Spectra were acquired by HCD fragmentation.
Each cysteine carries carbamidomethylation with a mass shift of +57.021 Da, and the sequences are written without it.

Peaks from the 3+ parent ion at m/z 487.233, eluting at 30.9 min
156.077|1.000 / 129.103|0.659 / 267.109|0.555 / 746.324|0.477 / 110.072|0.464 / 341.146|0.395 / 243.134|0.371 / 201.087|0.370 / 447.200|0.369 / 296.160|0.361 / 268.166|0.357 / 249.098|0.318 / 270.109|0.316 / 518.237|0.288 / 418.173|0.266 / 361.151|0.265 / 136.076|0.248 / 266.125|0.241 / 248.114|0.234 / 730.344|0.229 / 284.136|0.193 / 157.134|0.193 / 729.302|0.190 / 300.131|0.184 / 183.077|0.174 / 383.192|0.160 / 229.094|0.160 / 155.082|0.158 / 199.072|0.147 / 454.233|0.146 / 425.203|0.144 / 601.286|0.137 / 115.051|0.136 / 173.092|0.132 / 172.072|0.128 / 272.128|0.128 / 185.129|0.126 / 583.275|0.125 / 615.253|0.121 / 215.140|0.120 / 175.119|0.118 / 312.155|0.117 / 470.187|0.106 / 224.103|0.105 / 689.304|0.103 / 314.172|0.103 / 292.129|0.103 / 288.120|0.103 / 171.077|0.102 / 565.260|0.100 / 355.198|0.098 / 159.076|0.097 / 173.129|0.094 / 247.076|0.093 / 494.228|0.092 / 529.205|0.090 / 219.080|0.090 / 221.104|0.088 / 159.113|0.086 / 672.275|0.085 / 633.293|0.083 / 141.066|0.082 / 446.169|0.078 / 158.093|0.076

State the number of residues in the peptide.
Residues: 14.

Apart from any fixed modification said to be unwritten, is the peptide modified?
None.

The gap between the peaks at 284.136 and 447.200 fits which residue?
The distance between the peaks is 163.064, which fits the residue mass of tyrosine (Y), 163.063.

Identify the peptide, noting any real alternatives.
EAIESAIGGNAYQH (prob. 99%)

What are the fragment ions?
110.07: H immonium, 115.05: int(GG), 136.08: Y immonium, 141.07: int(SA-H2O), 156.08: y(1), 157.13: int(AI-CO), 159.08: int(SA), 172.07: int(GN), 173.09: a(2), 183.08: b(2)-H2O, 185.13: int(AI), 201.09: b(2), 215.14: int(IE-CO), 224.10: y(3)^2, 229.09: int(GGN), 243.13: int(IE), 266.13: y(2)-H2O, 267.11: y(2)-NH3, 270.11: int(ESA-H2O), 284.14: y(2), 288.12: int(ESA), 292.13: int(YQ), 296.16: b(3)-H2O, 300.13: int(GGNA), 314.17: b(3), 425.20: b(4)-H2O, 447.20: y(3), 518.24: y(4), 583.28: b(6)-H2O, 601.29: b(6), 615.25: y(5)-NH3, 672.28: y(6)-NH3, 689.30: y(6), 729.30: y(7)-NH3, 730.34: prec^2, 746.32: y(7)

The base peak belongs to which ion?
The ion at m/z 156.077 is y(1), corresponding to the last residue (H), charge 1+.

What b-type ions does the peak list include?
b2, b3 and b6.